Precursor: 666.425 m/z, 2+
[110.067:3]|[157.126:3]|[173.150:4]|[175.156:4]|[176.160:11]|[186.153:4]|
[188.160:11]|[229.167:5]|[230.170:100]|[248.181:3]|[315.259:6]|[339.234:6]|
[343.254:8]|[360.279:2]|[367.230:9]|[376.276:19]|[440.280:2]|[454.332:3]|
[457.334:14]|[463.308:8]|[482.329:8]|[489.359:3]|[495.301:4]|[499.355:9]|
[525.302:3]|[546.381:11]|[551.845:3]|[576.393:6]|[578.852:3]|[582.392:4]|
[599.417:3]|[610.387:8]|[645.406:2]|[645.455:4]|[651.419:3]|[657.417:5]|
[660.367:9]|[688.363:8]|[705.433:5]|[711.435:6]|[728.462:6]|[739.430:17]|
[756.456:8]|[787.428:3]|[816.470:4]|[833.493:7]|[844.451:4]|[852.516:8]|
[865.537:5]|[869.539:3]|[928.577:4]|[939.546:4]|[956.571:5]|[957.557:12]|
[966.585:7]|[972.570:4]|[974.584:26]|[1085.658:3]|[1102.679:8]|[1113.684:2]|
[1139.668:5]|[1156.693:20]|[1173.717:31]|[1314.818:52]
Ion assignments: 376.276 y1 | 463.308 y2 | 576.393 y3 | 705.433 y4 | 833.493 y5 | 495.301 y6^2 | 343.254 b1 | 499.355 b2 | 756.456 b4 | 869.539 b5 | 956.571 b6 | 816.470 y5-NH3 | 972.570 y6-NH3 | 482.329 b2-NH3 | 610.387 b3-NH3 | 739.430 b4-NH3 | 852.516 b5-NH3 | 939.546 b6-NH3 | 315.259 a1 | 599.417 a3 | 728.462 a4 | 928.577 a6 | 657.417 p-H2O^2 | 230.170 tag ion
Top candidate: (tmt)-LRQELSK(tmt) 0.50; (tmt)-IRQELSK(tmt) 0.50
These differ only by I and L, which have the same mass.

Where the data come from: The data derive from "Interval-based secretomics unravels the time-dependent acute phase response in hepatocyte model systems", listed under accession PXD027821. Origin (species): Homo sapiens. The sample: material: secretome (cell culture supernatant). Enzymatic digestion was performed using trypsin. MS/MS acquired on Q Exactive.